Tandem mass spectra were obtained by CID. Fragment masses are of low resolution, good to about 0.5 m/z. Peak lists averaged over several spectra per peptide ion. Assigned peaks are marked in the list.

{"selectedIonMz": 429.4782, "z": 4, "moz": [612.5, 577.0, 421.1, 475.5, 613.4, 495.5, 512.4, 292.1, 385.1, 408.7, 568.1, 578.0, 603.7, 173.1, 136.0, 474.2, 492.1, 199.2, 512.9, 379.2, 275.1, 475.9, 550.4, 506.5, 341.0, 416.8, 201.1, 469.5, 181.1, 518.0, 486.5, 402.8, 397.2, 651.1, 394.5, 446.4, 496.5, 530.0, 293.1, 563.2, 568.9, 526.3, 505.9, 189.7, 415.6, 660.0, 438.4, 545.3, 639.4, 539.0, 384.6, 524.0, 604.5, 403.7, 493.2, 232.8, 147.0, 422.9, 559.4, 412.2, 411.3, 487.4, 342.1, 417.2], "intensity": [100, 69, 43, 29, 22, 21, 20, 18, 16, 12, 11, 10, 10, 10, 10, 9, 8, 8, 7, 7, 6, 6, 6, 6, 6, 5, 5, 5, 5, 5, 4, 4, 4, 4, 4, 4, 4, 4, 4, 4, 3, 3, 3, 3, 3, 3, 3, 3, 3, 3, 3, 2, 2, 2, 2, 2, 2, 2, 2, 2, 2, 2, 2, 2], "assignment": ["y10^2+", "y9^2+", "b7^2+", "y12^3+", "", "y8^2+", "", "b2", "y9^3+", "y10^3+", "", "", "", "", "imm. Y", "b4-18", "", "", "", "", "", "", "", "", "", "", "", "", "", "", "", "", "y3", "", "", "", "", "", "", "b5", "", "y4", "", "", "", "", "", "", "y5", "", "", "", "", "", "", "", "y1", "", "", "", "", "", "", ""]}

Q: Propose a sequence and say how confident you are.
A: YQSLAYNHVLEIHK
How sure: confident, 99%

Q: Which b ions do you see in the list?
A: b2, b5 and b7.

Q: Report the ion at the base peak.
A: The peak at m/z 612.5 is assigned to y10^2+, which represents the last 10 residues (AYNHVLEIHK), charge 2+.